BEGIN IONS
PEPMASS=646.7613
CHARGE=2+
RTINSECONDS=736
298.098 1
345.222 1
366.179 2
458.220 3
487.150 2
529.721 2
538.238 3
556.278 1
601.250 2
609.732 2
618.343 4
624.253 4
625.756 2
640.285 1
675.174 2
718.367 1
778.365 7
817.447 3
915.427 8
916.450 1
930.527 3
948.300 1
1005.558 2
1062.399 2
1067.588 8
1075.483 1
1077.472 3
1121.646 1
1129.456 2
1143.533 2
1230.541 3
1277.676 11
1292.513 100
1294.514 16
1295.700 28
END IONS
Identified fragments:
345.222	y3
458.220	y7^2
487.150	a3
529.721	y8-NH3^2
538.238	y8^2
618.343	y5
675.174	b4
778.365	y6
915.427	y7
948.300	b6
1292.513	prec
Possible identities: {"[Carbamidomethyl]-C[Carbamidomethyl]C[Carbamidomethyl]HC[Carbamidomethyl]C[Carbamidomethyl]LLGR": "40%"}

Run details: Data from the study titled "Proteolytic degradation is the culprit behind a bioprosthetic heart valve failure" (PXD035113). Origin (species): Homo sapiens. Digestion: trypsin. Spectra from maXis.